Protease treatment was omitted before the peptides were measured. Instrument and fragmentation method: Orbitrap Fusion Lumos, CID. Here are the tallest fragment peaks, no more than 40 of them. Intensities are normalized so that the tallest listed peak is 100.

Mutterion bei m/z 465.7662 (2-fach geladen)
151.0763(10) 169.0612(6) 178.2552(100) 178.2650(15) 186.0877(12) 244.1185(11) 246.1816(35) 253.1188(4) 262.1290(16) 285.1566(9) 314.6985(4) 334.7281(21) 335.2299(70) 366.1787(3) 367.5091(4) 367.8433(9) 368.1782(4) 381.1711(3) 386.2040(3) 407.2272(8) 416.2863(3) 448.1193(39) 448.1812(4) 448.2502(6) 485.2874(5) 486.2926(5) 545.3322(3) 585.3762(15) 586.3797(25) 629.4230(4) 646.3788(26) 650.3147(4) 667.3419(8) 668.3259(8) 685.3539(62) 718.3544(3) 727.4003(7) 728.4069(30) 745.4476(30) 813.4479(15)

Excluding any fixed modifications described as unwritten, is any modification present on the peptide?
Nope.

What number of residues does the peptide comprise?
9 residues long.

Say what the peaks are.
246.1816  y2 +KV
416.2863  y4 +AV
545.3322  y5 +E
646.3788  y6 +T
745.4476  y7 +V
186.0877  b2 +GQ
285.1566  b3 +V
386.2040  b4 +T
685.3539  b7 +EAV
813.4479  b8 +K
407.2272  b8(2+)
169.0612  b2-NH3
667.3419  b7-H2O
668.3259  b7-NH3

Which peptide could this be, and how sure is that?
GQVTEAVKV
Match probability: 0.99

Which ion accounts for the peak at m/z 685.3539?
You are looking at b7 at m/z 685.3539, which corresponds to the first 7 residues (GQVTEAV), charge 1+.

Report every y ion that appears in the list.
y2, y4, y5, y6 and y7.